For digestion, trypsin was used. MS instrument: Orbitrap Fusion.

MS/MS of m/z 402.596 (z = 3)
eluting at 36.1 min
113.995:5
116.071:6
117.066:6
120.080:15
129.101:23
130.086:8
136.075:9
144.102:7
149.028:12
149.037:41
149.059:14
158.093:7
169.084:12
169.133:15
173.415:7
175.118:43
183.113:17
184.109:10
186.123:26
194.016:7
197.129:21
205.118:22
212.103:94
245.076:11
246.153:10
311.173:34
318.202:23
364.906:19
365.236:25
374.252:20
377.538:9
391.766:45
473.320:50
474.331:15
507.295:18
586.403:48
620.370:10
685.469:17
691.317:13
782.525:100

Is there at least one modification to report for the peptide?
No, nothing to report.

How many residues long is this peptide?
The peptide has 11 residues.

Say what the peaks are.
y1-NH3 158.093 | y1 175.118 | y2 246.153 | PNV internal 311.173 | y3 374.252 | y7^2 391.766 | y4 473.320 | PNVPV internal 507.295 | y5 586.403 | b6 620.370 | y6 685.469 | y7 782.525

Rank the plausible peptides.
1. IPNVPVIVKAR (0.99)

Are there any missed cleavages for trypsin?
Total missed: 1 (after K9).

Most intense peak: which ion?
The signal at m/z 782.525 corresponds to y7, namely the last 7 residues (PVIVKAR), charge 1+.

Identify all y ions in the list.
y1, y2, y3, y4, y5, y6 and y7.